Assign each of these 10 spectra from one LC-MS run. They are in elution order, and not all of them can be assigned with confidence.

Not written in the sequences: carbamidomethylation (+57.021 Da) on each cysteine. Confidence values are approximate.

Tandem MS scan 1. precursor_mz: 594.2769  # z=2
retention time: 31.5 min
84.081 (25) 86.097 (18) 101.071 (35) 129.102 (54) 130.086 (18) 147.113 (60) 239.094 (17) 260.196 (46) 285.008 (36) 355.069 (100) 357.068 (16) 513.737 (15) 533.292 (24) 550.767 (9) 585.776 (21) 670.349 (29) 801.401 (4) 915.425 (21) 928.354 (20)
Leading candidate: SGQNMHSGELK - 99%
Fragment matches:
y1	147.113
y1-H2O	129.102
y2	260.196
imm Q	101.071
y6	670.349
imm K-NH3	84.081
y5	533.292
y8	915.425
b9	928.354
y1-NH3	130.086
imm L/I	86.097
y9-NH3++	513.737
y10++	550.767
y7	801.401

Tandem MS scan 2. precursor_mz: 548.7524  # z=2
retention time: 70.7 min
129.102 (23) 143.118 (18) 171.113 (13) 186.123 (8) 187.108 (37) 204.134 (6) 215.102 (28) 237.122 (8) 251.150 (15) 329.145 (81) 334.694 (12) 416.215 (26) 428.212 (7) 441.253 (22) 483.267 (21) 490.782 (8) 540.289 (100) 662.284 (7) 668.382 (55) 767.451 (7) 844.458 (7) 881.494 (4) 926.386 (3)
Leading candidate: VATYMDPDGK - 90%
Fragment matches:
y2-NH3	187.108
y4	416.215
y1-H2O	129.102
a2	143.118
b2	171.113
y2-H2O	186.123
y6	662.284
y2	204.134
y8	926.386

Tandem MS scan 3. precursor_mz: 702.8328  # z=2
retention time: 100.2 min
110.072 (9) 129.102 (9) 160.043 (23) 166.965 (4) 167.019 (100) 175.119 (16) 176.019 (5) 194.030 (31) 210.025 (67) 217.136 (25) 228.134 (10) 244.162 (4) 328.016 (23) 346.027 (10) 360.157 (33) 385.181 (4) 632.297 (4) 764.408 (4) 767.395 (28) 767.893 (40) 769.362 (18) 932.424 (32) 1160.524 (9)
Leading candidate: MLDIYHEDAAAR - 99%
Fragment matches:
b3	360.157
y8	932.424
a2	217.136
y7	769.362
y1	175.119
imm H	110.072
y10	1160.524
y6	632.297
y7++	385.181

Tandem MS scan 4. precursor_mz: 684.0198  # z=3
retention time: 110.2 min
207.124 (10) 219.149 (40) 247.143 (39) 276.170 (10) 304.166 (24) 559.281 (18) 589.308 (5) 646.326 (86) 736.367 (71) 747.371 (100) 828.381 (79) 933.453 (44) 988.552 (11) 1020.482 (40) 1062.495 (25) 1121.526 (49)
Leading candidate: VGFFKPIAQPHPGDTGPER - 90%
Fragment matches:
y8	828.381
y14++	736.367
y10	1062.495
b3	304.166
y5	559.281
b9	988.552
a3	276.170
Looks chimeric with: VFTSWTGGGAAASR [z=2] - b2 247.143, y7 589.308, y8 646.326, y9 747.371, y10 933.453, y11 1020.482, y12 1121.526

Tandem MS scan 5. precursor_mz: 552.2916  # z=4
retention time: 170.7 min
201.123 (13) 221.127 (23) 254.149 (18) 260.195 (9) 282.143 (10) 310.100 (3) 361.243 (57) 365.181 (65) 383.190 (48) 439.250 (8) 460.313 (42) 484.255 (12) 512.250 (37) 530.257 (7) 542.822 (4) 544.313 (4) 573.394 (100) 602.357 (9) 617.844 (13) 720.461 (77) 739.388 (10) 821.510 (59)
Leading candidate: AKDTELAGDAFSRLESGVALR - 60%
Fragment matches:
y11++	617.844
y14++	739.388
y6	602.357
y10++	544.313

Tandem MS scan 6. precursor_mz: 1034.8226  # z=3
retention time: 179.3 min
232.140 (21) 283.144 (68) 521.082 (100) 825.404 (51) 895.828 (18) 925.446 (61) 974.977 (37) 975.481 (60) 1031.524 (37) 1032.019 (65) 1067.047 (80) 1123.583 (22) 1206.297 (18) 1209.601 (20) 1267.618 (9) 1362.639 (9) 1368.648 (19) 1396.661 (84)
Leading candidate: FYGSDDGDLALVAEPSQVHRLPWSDDGR - 90%
Fragment matches:
y26++	1396.661
y19++	1067.047
a2	283.144
y18++ M+1	1032.019
y16++	925.446
y17++ M+1	975.481
y14++	825.404
y17++	974.977
y18++	1031.524
y20++	1123.583
y2	232.140
y22++	1209.601

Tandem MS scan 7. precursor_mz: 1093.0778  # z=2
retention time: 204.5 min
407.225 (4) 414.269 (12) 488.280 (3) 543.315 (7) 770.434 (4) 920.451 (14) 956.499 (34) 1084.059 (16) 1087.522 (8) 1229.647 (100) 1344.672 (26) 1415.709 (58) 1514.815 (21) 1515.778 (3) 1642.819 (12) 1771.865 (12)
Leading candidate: ATKLEQVADPLVMATEAELR - 90%
Fragment matches:
y11	1229.647
y13	1415.709
b9	956.499
y12	1344.672
precursor-H2O++	1084.059
y8	920.451
b4	414.269
y16	1771.865
b5	543.315
b7	770.434
y4	488.280

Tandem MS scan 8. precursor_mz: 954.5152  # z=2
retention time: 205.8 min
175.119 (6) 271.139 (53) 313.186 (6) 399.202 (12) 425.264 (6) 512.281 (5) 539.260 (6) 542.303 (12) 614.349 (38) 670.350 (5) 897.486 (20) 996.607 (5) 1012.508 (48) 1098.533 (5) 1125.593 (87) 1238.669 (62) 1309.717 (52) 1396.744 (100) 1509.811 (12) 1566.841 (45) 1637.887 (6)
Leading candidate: AAQAGLSAILDETELHLR - 99%
Fragment matches:
y12	1396.744
y9	1125.593
y10	1238.669
b3	271.139
y11	1309.717
y8	1012.508
y14	1566.841
y7	897.486
y13	1509.811
b5	399.202
y3	425.264
y15	1637.887
y1	175.119
b6	512.281
b8	670.350

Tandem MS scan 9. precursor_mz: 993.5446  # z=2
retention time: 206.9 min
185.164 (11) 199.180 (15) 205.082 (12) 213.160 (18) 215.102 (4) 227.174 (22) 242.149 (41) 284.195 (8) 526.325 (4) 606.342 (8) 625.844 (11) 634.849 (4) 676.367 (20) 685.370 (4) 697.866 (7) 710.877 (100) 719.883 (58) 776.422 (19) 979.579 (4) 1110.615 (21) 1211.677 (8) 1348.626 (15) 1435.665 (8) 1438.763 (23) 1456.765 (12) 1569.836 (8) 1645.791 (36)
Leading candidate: LLGLEKPVEMTGTSILVDA - 99%
Fragment matches:
b14-H2O++	719.883
b14-H2O	1438.763
b2	227.174
b10	1110.615
b13-H2O++	676.367
b15-H2O++	776.422
internal LV	213.160
a2	199.180
b14	1456.765
y2	205.082
internal LV-CO	185.164
b12-H2O++	625.844
b15	1569.836
b3	284.195
b11++	606.342
b11	1211.677
b9	979.579
internal VD	215.102
b5	526.325
b13++	685.370
b12++	634.849

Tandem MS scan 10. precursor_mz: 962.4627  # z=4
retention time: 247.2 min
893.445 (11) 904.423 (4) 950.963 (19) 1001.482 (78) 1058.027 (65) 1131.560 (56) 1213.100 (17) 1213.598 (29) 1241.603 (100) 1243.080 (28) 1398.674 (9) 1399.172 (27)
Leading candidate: DFKNDGNLFGGSIGYFLTDDVELRLGYDEVHNAR - 90%
Fragment matches:
y21++	1241.603
y17++	1001.482
y18++	1058.027
y19++	1131.560
y20++ M+1	1213.598
y25++ M+1	1399.172
y16++	950.963
y20++	1213.100
y15++	893.445
y25++	1398.674
b8	904.423

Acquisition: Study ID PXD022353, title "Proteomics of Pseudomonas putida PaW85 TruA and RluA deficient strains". The sample was sourced from Pseudomonas putida KT2440. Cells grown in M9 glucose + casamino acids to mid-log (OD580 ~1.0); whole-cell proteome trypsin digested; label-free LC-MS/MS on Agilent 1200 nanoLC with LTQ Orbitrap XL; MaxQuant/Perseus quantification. Sample conditions: strain: PaW85 (KT2440 isogenic); material: whole cells; genotype: truA deletion; medium: M9 glucose + casamino acids; time: mid-log phase. Peptides were generated by digestion with trypsin. The measurements were made on LTQ Orbitrap XL.